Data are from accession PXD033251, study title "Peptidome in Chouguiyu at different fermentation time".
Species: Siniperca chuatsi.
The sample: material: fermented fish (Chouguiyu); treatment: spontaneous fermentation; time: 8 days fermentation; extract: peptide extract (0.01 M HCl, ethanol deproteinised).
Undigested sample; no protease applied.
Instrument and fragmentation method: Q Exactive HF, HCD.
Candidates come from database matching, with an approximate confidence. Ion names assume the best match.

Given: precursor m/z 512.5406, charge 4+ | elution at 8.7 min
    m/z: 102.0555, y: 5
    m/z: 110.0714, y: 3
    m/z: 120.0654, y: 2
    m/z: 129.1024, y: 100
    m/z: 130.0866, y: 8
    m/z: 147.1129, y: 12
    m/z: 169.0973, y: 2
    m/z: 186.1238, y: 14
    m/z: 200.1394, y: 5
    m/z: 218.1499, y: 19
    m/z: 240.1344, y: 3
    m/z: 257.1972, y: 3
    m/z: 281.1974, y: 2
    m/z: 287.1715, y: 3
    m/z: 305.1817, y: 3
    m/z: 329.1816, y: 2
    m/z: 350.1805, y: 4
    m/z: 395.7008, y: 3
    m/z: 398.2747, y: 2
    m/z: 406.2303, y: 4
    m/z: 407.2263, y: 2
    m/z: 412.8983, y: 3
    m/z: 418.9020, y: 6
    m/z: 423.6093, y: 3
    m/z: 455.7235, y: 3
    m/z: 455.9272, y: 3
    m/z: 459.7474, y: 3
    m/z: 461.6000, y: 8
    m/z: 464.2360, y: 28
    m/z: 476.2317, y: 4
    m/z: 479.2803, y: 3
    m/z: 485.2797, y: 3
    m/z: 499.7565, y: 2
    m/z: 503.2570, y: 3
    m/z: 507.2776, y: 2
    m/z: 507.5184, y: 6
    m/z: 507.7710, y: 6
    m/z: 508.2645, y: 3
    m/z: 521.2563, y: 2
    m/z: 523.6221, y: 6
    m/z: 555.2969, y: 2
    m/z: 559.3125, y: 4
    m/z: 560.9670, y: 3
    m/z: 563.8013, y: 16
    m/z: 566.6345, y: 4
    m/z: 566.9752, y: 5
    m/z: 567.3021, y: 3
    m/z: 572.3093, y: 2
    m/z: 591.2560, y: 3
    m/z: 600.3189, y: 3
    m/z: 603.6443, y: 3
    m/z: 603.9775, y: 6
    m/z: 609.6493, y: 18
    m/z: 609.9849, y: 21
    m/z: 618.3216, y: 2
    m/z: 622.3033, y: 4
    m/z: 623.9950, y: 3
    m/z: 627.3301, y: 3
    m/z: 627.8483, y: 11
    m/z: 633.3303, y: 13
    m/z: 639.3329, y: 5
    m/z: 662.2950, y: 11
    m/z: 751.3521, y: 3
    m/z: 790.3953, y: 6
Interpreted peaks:
186.1238 → b2+
102.0555 → y1-H2O+
622.3033 → y6+
406.2303 → y4+
476.2317 → y9++
751.3521 → y7+
287.1715 → y3-H2O+
305.1817 → y3+
120.0654 → y1+
521.2563 → y5+
169.0973 → b2-NH3+
281.1974 → b3-H2O+
398.2747 → b4+
Proposed peptides: {"GKLVKKEGGKATVETDTGKT": "90%"}
Modified residues: none; Formula: C87H155N25O31; Precursor mass error: +0.6 ppm; Matched intensity: 11%; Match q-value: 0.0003; Observed mass: 2046.133 Da; Order not fixed by the main ion series: G1-K2, L3-V4, K5-A11, T12-V13, G18-K19